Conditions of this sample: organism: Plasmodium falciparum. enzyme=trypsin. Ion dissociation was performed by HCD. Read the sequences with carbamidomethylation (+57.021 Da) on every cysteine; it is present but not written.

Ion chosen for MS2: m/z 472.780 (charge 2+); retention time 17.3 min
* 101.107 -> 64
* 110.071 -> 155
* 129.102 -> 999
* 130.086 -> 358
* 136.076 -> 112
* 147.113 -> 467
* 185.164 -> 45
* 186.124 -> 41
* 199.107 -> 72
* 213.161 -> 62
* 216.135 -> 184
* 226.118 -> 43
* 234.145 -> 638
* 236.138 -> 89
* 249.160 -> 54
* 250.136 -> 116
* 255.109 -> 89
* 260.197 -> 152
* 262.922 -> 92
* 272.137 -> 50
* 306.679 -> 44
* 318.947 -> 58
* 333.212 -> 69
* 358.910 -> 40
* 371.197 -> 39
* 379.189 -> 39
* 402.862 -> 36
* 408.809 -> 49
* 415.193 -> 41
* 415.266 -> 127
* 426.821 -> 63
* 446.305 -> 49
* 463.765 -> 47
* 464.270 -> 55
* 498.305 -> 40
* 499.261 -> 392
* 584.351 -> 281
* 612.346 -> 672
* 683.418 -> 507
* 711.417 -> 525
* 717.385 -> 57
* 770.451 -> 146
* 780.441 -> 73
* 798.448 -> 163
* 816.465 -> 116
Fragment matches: 101.107 is immonium K | 129.102 is y1-18 | 130.086 is y1-17 | 147.113 is y1 | 185.164 is internal LV-28 | 213.161 is internal LV | 216.135 is y2-18 | 234.145 is y2 | 250.136 is b4^2 | 255.109 is b2-17 | 272.137 is b2 | 306.679 is b5^2 | 333.212 is y3 | 415.266 is y7^2 | 446.305 is y4 | 464.270 is precursor-17^2 | 499.261 is b4 | 584.351 is a5 | 612.346 is b5 | 683.418 is a6 | 711.417 is b6 | 770.451 is a7 | 780.441 is b7-18 | 798.448 is b7
Peptide: DRVQLVSK (firm)
Mods: none
Calculated mass: 943.5451 Da
Cleavages seen: 6 of 7
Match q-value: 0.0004
Precursor neutral mass: 943.545 Da
Residues whose order the peaks leave open: V3-Q4